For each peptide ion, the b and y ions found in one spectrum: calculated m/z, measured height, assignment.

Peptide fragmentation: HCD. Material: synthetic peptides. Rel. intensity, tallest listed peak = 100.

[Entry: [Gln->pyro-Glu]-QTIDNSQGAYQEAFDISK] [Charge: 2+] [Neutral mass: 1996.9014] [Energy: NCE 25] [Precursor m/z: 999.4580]
| Ion m/z | RA | Annotation |
| :-: | :-: | :-: |
| 147.1128 | 42 | y1 |
| 234.1448 | 100 | y2 |
| 326.1711 | 10 | b3 |
| 347.2289 | 24 | y3 |
| 441.1980 | 17 | b4 |
| 462.2558 | 52 | y4 |
| 555.2409 | 26 | b5 |
| 609.3243 | 57 | y5 |
| 642.2729 | 52 | b6 |
| 680.3614 | 37 | y6 |
| 809.4039 | 41 | y7 |
| 827.3530 | 51 | b8 |
| 898.3901 | 29 | b9 |
| 937.4625 | 37 | y8 |
| 1061.4534 | 14 | b10 |
| 1100.5259 | 50 | y9 |
| 1171.5630 | 17 | y10 |
| 1228.5845 | 88 | y11 |
| 1356.6431 | 23 | y12 |
END

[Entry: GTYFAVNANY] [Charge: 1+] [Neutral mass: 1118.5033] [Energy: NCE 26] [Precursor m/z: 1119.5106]
| Ion m/z | RA | Annotation |
| :-: | :-: | :-: |
| 296.1241 | 28 | y2 |
| 322.1397 | 14 | b3 |
| 367.1612 | 12 | y3 |
| 469.2082 | 21 | b4 |
| 481.2041 | 25 | y4 |
| 540.2453 | 100 | b5 |
| 580.2725 | 32 | y5 |
| 639.3137 | 83 | b6 |
| 651.3097 | 19 | y6 |
| 753.3566 | 25 | b7 |
| 798.3781 | 15 | y7 |
| 824.3937 | 96 | b8 |
| 938.4366 | 19 | b9 |
| 961.4414 | 5 | y8 |
END

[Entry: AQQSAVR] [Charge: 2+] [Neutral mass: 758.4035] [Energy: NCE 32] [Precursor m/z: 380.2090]
| Ion m/z | RA | Annotation |
| :-: | :-: | :-: |
| 175.1190 | 54 | y1 |
| 200.1030 | 30 | b2 |
| 274.1874 | 11 | y2 |
| 328.1616 | 1 | b3 |
| 345.2245 | 13 | y3 |
| 432.2565 | 52 | y4 |
| 560.3151 | 100 | y5 |
END

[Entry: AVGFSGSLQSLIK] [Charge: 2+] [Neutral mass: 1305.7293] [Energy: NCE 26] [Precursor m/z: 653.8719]
| Ion m/z | RA | Annotation |
| :-: | :-: | :-: |
| 147.1128 | 10 | y1 |
| 171.1128 | 38 | b2 |
| 228.1343 | 27 | b3 |
| 260.1969 | 7 | y2 |
| 373.2809 | 2 | y3 |
| 375.2027 | 10 | b4 |
| 460.3130 | 11 | y4 |
| 462.2347 | 5 | b5 |
| 466.7742 | 6 | y9++ |
| 540.3084 | 7 | y10++ |
| 568.8192 | 8 | y11++ |
| 588.3715 | 9 | y5 |
| 606.2882 | 1 | b7 |
| 618.3533 | 6 | y12++ |
| 701.4556 | 9 | y6 |
| 788.4876 | 12 | y7 |
| 845.5091 | 48 | y8 |
| 847.4308 | 2 | b9 |
| 932.5411 | 100 | y9 |
| 1047.5470 | 1 | b11 |
| 1079.6095 | 12 | y10 |
| 1136.6310 | 83 | y11 |
| 1160.6310 | 2 | b12 |
END